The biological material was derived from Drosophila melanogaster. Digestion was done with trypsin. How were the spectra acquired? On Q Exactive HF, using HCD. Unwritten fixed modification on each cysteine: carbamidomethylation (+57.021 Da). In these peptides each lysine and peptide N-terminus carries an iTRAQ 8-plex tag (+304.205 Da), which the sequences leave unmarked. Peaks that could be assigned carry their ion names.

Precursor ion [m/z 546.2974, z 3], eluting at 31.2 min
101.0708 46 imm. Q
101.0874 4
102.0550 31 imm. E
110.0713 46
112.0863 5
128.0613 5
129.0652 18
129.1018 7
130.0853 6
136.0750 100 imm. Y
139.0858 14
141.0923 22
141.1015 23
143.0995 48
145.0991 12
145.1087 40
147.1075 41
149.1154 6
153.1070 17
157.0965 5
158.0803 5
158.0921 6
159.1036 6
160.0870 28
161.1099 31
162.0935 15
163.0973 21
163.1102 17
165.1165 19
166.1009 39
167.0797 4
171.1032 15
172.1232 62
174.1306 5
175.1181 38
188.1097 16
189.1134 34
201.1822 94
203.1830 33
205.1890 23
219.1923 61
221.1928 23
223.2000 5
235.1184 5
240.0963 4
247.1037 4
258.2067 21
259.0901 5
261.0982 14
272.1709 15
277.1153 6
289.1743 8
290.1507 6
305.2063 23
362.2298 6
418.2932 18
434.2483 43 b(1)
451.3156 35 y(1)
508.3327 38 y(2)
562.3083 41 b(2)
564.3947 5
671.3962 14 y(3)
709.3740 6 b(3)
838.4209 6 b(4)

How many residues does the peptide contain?
The peptide is 8 residues long.

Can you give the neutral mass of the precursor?
In daltons, 1635.870, from (m/z − 1.00728) × 3.

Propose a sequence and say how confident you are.
EQFEQYGK (0.99)